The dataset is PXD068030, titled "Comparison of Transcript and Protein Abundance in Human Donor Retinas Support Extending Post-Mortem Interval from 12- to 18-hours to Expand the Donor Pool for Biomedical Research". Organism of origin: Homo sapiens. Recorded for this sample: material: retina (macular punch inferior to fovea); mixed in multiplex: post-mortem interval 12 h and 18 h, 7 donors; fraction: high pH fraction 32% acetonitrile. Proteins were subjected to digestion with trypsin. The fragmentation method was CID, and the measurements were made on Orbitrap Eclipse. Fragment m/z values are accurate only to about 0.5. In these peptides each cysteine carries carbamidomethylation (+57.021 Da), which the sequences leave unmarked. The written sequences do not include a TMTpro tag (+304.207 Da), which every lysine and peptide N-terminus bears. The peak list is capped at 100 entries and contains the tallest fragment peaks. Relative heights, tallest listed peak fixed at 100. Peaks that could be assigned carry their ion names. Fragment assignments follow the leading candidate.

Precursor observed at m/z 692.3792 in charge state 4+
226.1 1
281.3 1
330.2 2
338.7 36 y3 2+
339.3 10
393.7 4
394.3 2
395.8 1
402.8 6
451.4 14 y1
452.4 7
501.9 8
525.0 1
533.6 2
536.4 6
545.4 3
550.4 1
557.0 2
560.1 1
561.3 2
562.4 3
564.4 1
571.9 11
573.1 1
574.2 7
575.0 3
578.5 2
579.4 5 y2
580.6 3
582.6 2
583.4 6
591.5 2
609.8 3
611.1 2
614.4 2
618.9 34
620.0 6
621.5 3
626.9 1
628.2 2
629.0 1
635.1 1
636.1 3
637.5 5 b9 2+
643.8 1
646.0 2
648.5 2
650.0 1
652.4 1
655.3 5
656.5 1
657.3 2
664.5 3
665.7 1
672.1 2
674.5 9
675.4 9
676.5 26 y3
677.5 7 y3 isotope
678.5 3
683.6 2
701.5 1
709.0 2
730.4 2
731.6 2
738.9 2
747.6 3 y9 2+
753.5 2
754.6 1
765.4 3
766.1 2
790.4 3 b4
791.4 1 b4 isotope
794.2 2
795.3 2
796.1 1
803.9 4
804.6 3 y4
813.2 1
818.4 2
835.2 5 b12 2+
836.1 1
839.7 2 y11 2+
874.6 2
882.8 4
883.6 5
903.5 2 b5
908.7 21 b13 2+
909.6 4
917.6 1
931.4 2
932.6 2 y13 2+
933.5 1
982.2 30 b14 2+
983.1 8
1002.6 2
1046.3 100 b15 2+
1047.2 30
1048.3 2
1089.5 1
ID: ELNELVSAIEEHFFQPQK - 99%
PTMs: only the fixed ones
Chemical formula: C114[13C]14H198N26[15N]4O37
Mass error: -0.3 ppm
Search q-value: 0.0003
Source protein: Phosphopentomutase (PGM2, Q96G03)
Location: 587-604
Organism: Homo sapiens
Stretches of unproven order: E1-E4, V6-S7, A8-I9, E10-H12